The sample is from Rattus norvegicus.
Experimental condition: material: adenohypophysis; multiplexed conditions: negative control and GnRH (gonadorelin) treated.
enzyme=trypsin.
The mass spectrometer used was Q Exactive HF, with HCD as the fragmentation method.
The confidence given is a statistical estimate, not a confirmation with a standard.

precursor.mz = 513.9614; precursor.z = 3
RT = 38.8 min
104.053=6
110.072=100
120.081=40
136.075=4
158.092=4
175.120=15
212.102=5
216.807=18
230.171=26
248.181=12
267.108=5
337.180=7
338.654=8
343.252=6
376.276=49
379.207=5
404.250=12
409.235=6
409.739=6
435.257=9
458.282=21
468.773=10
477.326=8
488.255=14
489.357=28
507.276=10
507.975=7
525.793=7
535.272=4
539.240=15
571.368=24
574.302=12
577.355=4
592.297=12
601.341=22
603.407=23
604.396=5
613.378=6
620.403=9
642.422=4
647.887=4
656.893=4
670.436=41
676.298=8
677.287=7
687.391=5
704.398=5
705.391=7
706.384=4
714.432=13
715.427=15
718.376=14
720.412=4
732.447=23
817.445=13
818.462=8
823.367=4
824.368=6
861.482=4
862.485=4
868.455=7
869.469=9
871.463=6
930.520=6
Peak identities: 376.276 = y1; 489.357 = y2; 230.171 = cleaved tag; 592.297 = b4; 507.276 = a3; 620.403 = y3; 818.462 = y5-NH3; 705.391 = b5; 409.739 = y5-NH3++; 104.053 = imm(M); 535.272 = b3
Match: (+229.16)-SAM(+15.99)GISQMLK(+229.16)
Estimated probability: 99%
Modified residues: a TMT 6/10/11-plex tag on the N-terminus, oxidation on M3 and a TMT 6/10/11-plex tag on K10 | Chemical formula: C60[13C]8H120N14[15N]2O19S2 | Bonds covered: 6 of 9 | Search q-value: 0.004 | From protein: Arginine--tRNA ligase, cytoplasmic (Rars1, P40329) | Species: Rattus norvegicus | Measured neutral mass: 1538.862 Da | Order not shown by the fragments: S1-M3, S6-Q7